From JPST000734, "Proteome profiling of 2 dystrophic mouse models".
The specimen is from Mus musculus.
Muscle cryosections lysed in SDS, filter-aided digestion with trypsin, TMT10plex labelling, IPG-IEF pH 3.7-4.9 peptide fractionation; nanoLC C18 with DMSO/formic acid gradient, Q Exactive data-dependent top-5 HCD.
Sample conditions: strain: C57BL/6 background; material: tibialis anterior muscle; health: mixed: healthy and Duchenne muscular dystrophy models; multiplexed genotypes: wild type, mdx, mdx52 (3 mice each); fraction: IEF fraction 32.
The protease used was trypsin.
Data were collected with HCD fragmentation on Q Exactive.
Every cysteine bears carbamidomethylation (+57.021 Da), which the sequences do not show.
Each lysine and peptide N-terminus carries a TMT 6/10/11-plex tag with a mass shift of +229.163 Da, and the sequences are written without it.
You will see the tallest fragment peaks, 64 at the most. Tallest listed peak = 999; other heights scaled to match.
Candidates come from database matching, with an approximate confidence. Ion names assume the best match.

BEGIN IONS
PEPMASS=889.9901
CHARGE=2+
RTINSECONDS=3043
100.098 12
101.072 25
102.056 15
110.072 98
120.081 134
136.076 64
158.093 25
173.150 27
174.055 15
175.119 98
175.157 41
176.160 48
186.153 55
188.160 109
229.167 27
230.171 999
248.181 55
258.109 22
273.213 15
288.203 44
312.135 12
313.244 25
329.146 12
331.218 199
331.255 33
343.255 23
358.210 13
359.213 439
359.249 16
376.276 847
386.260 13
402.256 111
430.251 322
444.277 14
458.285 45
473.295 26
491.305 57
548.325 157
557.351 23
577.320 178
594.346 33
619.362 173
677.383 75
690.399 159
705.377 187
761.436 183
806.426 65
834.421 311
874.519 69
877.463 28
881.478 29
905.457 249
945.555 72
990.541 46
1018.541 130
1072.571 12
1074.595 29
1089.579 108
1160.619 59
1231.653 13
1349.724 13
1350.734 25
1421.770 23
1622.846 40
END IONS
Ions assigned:
376.28: y1
491.31: y2
548.33: y3
619.36: y4
690.40: y5
761.44: y6
874.52: y7
945.56: y8
1074.60: y9
1349.72: y11
359.21: b1
430.25: b2
577.32: b3
705.38: b4
834.42: b5
905.46: b6
1018.54: b7
1089.58: b8
1160.62: b9
1231.65: b10
359.25: y1-NH3
473.30: y2-H2O
331.22: a1
402.26: a2
677.38: a4
806.43: a5
877.46: a6
990.54: a7
881.48: parent-NH3^2
258.11: int QE
329.15: int QEA
101.07: imm Q
102.06: imm E
120.08: imm F
230.17: whole tag
What it could be:
* EAFQEALAAAGDK: 99%
PTMs: only the fixed ones; Theoretical neutral mass: 1777.9616 Da; Precursor error: +2.3 ppm; Bonds covered: 12 of 12; Taxon: Mus musculus; Measured neutral mass: 1777.966 Da; Stretches of unproven order: none